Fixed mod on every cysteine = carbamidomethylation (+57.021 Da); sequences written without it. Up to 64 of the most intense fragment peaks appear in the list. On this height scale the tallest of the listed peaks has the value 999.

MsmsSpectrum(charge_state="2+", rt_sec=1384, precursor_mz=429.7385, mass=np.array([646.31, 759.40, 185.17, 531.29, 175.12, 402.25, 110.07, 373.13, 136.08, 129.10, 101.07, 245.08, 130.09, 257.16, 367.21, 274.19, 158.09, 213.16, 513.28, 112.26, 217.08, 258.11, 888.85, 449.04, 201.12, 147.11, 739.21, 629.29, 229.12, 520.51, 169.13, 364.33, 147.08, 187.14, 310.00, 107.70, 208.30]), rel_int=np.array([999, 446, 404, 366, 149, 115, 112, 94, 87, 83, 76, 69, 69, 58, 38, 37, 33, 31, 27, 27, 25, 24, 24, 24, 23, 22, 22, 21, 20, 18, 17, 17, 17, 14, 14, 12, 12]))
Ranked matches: {"VLDEQVR": 0.99}
Mods: none
Elemental formula: C36H63N11O13
Matched intensity: 83%
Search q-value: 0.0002
Residues whose order the peaks leave open: none
Fragment annotation: 175.12: y1, 274.19: y2, 402.25: y3, 531.29: y4, 646.31: y5, 759.40: y6, 213.16: b2, 158.09: y1-NH3, 257.16: y2-NH3, 513.28: y4-H2O, 629.29: y5-NH3, 185.17: a2, 201.12: internal LD-CO, 217.08: internal DE-CO, 229.12: internal LD, 245.08: internal DE, 258.11: internal EQ, 373.13: internal DEQ, 101.07: Q immonium

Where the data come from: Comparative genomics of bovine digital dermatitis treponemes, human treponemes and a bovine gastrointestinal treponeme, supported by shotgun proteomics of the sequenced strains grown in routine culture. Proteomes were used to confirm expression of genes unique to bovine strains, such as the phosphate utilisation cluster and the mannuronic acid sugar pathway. Digestion protease: trypsin. Analysis was carried out on Q Exactive.